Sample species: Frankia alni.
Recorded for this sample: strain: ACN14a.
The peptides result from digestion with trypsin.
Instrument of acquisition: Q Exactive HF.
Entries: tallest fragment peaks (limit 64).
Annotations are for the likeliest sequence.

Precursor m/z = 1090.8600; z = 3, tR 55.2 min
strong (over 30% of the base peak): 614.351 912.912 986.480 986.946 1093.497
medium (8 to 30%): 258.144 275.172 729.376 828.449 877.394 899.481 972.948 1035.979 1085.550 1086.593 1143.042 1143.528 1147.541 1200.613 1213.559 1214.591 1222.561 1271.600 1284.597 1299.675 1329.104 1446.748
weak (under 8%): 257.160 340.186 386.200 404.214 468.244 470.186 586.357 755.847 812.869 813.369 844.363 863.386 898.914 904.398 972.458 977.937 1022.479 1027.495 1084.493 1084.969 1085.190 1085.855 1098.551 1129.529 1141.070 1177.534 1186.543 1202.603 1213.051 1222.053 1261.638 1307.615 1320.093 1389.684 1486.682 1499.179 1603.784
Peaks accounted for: y2+ at 275.172, y3+ at 404.214, y5+ at 614.351, y6+ at 729.376, y7+ at 828.449, y8+ at 899.481, y11+ at 1200.613, y12+ at 1299.675, y13+ at 1446.748, b8+ at 844.363, b10+ at 1147.541, b11+ at 1284.597, b13++ at 755.847, b14++ at 812.869, b15++ at 877.394, b16++ at 912.912, b18++ at 1035.979, b19++ at 1093.497, b20++ at 1143.042, b21++ at 1186.543, b22++ at 1222.053, b23++ at 1271.600, b24++ at 1329.104, y2-H2O+ at 257.160, y2-NH3+ at 258.144, y3-H2O+ at 386.200, b10-H2O+ at 1129.529, b16-NH3++ at 904.398, b17-NH3++ at 977.937, b19-H2O++ at 1084.493, b19-NH3++ at 1084.969, b21-H2O++ at 1177.534, b22-H2O++ at 1213.051, b22-NH3++ at 1213.559, b24-H2O++ at 1320.093, p-NH3+++ at 1085.190, int PLE at 340.186, int PLEQ at 468.244, int PENE at 470.186, b14++ 13C at 813.369, b22++ 13C at 1222.561
Likeliest peptide: VSLDENADFRHPENEAFVDVSAVDPLEQK
Conf.: near certain, 99%
PTMs: none
Elemental formula: C142H216N38O51
Calculated monoisotopic mass: 3269.5477 Da
Mass error: +3.2 ppm
Matched intensity: 71%
Bond coverage: 17 of 28
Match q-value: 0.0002
From protein: Succinate--CoA ligase [ADP-forming] subunit beta (sucC, Q0RRK0)
Organism: Frankia alni
Residues whose order the peaks leave open: V1-D8, F9-R10, P12-E13, P25-L26, Q28-K29